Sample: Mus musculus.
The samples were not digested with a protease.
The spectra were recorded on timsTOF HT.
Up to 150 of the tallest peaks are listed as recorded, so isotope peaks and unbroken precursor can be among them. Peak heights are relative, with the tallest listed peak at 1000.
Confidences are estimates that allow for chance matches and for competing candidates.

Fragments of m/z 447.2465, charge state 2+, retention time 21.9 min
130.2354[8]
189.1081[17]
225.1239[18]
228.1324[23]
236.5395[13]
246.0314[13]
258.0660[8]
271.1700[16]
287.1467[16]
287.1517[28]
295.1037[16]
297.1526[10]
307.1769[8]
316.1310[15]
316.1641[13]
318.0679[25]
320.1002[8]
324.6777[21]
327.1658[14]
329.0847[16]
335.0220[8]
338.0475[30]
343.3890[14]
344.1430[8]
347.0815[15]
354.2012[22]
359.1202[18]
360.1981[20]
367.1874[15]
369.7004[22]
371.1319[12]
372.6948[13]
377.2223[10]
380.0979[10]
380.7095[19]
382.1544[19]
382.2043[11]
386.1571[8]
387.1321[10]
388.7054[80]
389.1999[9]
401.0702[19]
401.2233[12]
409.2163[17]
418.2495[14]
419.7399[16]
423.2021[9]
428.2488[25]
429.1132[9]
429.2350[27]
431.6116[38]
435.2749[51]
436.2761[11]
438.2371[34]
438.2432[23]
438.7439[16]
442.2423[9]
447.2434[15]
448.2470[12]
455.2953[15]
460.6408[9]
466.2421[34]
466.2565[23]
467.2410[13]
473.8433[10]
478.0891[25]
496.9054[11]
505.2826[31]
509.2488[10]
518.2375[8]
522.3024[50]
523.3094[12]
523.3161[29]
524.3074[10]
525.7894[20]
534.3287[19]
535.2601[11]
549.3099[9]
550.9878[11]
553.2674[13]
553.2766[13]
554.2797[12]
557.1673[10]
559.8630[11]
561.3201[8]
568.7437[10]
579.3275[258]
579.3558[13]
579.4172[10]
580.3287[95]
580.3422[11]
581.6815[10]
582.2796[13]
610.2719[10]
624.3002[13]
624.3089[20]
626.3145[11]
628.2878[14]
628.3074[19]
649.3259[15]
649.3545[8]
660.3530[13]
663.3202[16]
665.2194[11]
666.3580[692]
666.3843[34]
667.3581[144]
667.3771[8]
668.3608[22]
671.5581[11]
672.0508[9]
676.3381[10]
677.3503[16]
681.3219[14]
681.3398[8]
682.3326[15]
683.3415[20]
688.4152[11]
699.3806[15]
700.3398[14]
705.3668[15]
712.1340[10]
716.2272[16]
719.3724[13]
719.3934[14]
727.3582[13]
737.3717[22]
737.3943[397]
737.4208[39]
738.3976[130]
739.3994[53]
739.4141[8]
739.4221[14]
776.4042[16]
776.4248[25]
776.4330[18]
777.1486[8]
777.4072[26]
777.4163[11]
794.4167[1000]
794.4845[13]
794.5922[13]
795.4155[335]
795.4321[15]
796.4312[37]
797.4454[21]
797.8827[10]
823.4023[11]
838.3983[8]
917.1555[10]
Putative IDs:
1. VGASGSFRL | 0.99
Chemical formula: C39H64N12O12
Calculated mass: 892.4767 Da
Mass error: +2.0 ppm
Matched intensity: 66%
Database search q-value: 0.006
Peak assignments:
435.27  y3
522.30  y4
579.33  y5
666.36  y6
737.39  y7
794.42  y8
228.13  b3
418.25  y3-NH3
505.28  y4-NH3
561.32  y5-H2O
649.33  y6-NH3
324.68  y6-H2O++
719.39  y7-H2O
360.20  y7-H2O++
776.40  y8-H2O
388.71  y8-H2O++
389.20  y8-NH3++
297.15  b4-H2O
372.69  b8-H2O++
438.24  precursor-H2O++
447.24  precursor++
436.28  y3 M+1
438.74  precursor-H2O++ M+1
523.31  y4 M+1
580.33  y5 M+1
667.36  y6 M+1
668.36  y6 M+2
738.40  y7 M+1
739.40  y7 M+2
795.42  y8 M+1